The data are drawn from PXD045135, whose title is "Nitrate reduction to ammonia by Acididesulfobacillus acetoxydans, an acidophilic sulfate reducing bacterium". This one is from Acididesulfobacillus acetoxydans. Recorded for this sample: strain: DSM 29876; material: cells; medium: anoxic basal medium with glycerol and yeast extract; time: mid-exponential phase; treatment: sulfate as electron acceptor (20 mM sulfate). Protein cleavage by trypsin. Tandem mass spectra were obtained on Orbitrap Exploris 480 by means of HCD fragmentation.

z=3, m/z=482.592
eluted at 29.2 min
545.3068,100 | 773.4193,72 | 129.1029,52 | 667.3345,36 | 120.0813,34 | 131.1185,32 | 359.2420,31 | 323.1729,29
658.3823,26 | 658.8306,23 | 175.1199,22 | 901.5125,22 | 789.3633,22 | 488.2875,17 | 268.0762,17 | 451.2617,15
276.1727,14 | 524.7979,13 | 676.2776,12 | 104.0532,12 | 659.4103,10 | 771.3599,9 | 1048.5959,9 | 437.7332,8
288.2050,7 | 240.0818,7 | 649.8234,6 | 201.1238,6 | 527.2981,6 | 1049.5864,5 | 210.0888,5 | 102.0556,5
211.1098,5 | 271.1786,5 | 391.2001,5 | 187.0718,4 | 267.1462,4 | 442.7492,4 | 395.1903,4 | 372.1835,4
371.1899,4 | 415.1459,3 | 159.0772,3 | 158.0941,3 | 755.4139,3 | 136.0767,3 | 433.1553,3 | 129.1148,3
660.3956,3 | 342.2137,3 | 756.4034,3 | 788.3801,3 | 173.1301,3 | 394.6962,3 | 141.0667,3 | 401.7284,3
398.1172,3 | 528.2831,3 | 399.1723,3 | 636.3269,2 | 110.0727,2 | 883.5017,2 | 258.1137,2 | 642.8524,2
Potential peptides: not identified